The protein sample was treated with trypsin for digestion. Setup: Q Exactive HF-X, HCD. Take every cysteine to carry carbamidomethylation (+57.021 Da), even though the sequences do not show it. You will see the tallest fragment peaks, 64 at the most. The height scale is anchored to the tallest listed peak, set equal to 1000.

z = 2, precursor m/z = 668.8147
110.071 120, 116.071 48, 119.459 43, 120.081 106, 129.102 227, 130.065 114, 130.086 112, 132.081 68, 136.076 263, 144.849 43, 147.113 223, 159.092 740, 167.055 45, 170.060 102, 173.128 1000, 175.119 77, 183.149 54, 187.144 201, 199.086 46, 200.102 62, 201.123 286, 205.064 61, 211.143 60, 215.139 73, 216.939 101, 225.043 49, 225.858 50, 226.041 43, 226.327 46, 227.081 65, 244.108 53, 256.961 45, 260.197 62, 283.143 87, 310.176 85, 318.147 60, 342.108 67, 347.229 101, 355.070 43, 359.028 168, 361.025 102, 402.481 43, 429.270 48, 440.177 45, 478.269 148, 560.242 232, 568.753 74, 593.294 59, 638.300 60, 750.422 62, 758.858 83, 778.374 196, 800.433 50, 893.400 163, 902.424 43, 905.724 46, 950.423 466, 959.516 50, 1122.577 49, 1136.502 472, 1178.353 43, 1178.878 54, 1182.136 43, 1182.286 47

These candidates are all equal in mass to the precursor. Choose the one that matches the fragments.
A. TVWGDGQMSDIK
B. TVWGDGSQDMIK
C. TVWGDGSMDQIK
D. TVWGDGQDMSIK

D. b and y ions matched in the spectrum: 9 for A, 8 for B, 8 for C and 11 for D.

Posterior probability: 0.99
Peak assignments:
129.102,y1-18
130.086,y1-17
147.113,y1
159.092,imm(W)
173.128,a2
201.123,b2
244.108,int WG
260.197,y2
347.229,y3
478.269,y4
560.242,y10-17^2
568.753,y10^2
593.294,y5
778.374,y7
893.400,y8
950.423,y9
1136.502,y10